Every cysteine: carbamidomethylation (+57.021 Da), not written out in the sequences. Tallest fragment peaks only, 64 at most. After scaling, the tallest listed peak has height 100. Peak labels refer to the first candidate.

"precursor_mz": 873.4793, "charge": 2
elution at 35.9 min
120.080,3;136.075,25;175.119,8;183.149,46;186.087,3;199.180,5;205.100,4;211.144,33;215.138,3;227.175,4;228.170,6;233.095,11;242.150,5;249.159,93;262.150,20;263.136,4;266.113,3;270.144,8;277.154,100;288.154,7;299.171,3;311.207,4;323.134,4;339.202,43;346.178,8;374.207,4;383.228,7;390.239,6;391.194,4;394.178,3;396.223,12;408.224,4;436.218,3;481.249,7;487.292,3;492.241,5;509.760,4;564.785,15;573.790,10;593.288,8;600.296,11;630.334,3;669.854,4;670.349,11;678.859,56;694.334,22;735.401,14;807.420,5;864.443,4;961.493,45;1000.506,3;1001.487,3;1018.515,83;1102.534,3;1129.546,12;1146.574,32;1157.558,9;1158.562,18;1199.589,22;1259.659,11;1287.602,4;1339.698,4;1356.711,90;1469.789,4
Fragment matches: 136.075: imm(Y); 175.119: y1; 183.149: int IP-CO; 186.087: int QG; 199.180: int II-CO; 211.144: int IP; 215.138: int LT; 227.175: int II; 242.150: int LQ; 249.159: a2; 262.150: y2; 277.154: b2; 299.171: int LQG; 339.202: int PLQ; 390.239: b3; 391.194: y3; 396.223: int PLQG; 481.249: y9²⁺; 487.292: b4; 492.241: y4; 509.760: y10²⁺; 564.785: y11-H2O²⁺; 573.790: y11²⁺; 593.288: y5; 630.334: y12²⁺; 669.854: y13-H2O²⁺; 670.349: y13-NH3²⁺; 678.859: y13²⁺; 694.334: y6; 735.401: y14²⁺; 807.420: y7; 864.443: y8; 961.493: y9; 1000.506: y10-H2O; 1001.487: y10-NH3; 1018.515: y10; 1129.546: y11-NH3; 1146.574: y11; 1259.659: y12; 1356.711: y13; 1469.789: y14
Peptide: YIIPLQGPGLTTTESR
Certainty: 99%
Alternatives: none found
Monoisotopic mass: 1744.9359 Da
Organism: Homo sapiens

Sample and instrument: Taxonomy: Homo sapiens. The sample: material: urine; clinical group: healthy; extract: protein fraction (ultrafiltration retentate, digested); fraction: fraction 3-5; method: LC-MS/MS, Q Exactive. Fragmentation | HCD.